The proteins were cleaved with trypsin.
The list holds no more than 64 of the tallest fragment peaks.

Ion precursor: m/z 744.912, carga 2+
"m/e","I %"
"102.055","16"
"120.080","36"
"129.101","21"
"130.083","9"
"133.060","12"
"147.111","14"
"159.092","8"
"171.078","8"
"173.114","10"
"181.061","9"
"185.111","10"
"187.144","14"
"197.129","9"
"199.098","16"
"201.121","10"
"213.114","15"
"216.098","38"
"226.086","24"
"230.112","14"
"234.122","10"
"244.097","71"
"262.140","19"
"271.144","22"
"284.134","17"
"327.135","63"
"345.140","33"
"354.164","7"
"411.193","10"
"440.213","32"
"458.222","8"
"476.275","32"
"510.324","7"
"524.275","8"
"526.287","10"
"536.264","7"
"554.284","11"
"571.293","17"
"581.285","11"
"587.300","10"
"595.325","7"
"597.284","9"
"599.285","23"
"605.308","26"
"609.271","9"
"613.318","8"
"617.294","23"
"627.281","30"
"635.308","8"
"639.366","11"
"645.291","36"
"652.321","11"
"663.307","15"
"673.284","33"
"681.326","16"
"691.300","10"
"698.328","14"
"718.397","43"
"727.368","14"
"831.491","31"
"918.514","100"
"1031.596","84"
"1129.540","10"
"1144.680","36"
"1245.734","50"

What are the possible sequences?
NETLLSILETIDK
Estimated probability: 99%
Alternative assignments: -

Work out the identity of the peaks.
102.055 imm. E | 129.101 y1-H2O | 147.111 y1 | 201.121 int LS | 216.098 a2 | 226.086 b2-H2O | 244.097 b2 | 262.140 y2 | 327.135 b3-H2O | 345.140 b3 | 440.213 b4-H2O | 458.222 b4 | 476.275 y4 | 554.284 b5-NH3 | 587.300 y5-H2O | 605.308 y5 | 718.397 y6 | 831.491 y7 | 918.514 y8 | 1031.596 y9 | 1144.680 y10 | 1245.734 y11

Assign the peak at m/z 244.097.
m/z 244.097 = b2; the first 2 residues (NE), charge 1+.

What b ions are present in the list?
b2, b3 and b4.